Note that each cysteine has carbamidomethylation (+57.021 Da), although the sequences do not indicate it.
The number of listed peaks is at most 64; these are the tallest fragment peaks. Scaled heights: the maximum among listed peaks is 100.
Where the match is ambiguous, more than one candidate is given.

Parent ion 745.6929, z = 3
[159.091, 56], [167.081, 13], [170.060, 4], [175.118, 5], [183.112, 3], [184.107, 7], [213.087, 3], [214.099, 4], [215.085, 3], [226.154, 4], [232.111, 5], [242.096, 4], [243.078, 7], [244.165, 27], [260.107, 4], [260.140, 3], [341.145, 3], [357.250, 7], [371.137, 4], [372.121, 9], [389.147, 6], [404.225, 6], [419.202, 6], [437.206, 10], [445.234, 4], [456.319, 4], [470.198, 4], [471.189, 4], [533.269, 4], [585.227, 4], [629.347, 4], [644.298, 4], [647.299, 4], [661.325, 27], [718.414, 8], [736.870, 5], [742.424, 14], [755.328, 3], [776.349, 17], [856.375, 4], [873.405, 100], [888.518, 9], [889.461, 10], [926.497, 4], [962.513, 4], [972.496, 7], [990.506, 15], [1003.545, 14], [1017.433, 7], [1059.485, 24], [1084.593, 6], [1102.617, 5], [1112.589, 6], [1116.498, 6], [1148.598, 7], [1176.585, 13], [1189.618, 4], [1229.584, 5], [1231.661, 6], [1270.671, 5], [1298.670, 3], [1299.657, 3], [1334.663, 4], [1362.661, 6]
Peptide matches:
1. DFRPLLM[Oxidation]TWWPDQETQR (confidence 99%)
Molecular formula: C101H147N27O29S
Precursor error: -0.4 ppm
Matched intensity: 62%
Bonds covered: 12 of 16
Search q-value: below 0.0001
Source protein: Glucosyltransferase-SI (gtfC, P13470)
Position in protein: 291-307
Taxon: Streptococcus mutans
Stretches of unproven order: D1-R3, P4-L5, T15-Q16
Assigned peaks:
[159.091, 56] [immonium W], [167.081, 13] [?], [170.060, 4] [?], [175.118, 5] [y1+], [183.112, 3] [?], [184.107, 7] [?], [213.087, 3] [internal-PD], [214.099, 4] [?], [215.085, 3] [?], [226.154, 4] [?], [232.111, 5] [?], [242.096, 4] [?], [243.078, 7] [?], [244.165, 27] [?], [260.107, 4] [?], [260.140, 3] [?], [341.145, 3] [internal-PDQ], [357.250, 7] [?], [371.137, 4] [?], [372.121, 9] [?], [389.147, 6] [?], [404.225, 6] [y3+], [419.202, 6] [b3+], [437.206, 10] [y7++], [445.234, 4] [b7++], [456.319, 4] [?], [470.198, 4] [?], [471.189, 4] [?], [533.269, 4] [y4+], [585.227, 4] [?], [629.347, 4] [b5+], [644.298, 4] [y5-NH3+], [647.299, 4] [?], [661.325, 27] [y5+], [718.414, 8] [?], [736.870, 5] [?], [742.424, 14] [b6+], [755.328, 3] [?], [776.349, 17] [y6+], [856.375, 4] [y7-NH3+], [873.405, 100] [y7+], [888.518, 9] [?], [889.461, 10] [b7+], [926.497, 4] [?], [962.513, 4] [a8+], [972.496, 7] [b8-H2O+], [990.506, 15] [b8+], [1003.545, 14] [?], [1017.433, 7] [?], [1059.485, 24] [y8+], [1084.593, 6] [?], [1102.617, 5] [?], [1112.589, 6] [b9-CH4SO+], [1116.498, 6] [?], [1148.598, 7] [a9+], [1176.585, 13] [b9+], [1189.618, 4] [?], [1229.584, 5] [?], [1231.661, 6] [?], [1270.671, 5] [?], [1298.670, 3] [b10-CH4SO+], [1299.657, 3] [?], [1334.663, 4] [a10+], [1362.661, 6] [b10+]
Another precursor seems to contribute: QMEVDGIFDVLPK, 2+, precursor 745.88. Ions: y2+ 244.165, b2+ 260.107, y3+ 357.250, b3+ 389.147, y4+ 456.319, y6+ 718.414, y8+ 888.518, y9+ 1003.545, y10+ 1102.617, y11+ 1231.661

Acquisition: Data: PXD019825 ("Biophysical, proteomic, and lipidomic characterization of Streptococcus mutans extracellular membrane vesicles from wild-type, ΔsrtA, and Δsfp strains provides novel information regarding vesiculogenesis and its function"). Organism(s): Streptococcus mutans serotype C. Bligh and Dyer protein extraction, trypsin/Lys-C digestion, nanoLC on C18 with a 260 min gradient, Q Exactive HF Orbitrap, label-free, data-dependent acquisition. Conditions of this sample: material: cytoplasmic membrane; medium: Terleckyj defined medium; genotype: srtA deletion. Proteolysis: trypsin. The data come from Q Exactive HF.